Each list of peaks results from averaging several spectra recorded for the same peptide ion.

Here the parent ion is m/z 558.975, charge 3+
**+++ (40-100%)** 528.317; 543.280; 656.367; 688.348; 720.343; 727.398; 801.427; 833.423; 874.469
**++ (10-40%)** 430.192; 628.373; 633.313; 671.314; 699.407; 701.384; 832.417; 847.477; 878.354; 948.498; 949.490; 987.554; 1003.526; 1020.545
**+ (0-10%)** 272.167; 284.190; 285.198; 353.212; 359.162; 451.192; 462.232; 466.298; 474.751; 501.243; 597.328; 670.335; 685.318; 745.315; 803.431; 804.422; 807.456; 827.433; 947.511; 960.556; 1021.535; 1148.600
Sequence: RSDAIIAFLC[Carbamidomethyl]GAKPR, very strong
Theoretical neutral mass: 1673.9035 Da; Share of listed intensity explained: 60%; Bond coverage: 8 of 14
Fragment annotation: 688.348 = y(6)+ | 727.398 = b(7)+ | 543.280 = b(5)+ | 528.317 = y(5)+ | 656.367 = b(6)+ | 874.469 = b(8)+ | 801.427 = y(7)+ | 948.498 = y(8)+ | 699.407 = a(7)+ | 671.314 = y(6)-NH3+ | 628.373 = a(6)+ | 987.554 = b(9)+ | 949.490 = y(8)+ iso1 | 272.167 = y(2)+ | 474.751 = y(8)++ | 359.162 = b(3)+

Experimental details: Organism(s): Zea mays. For these spectra the fragmentation method was CID.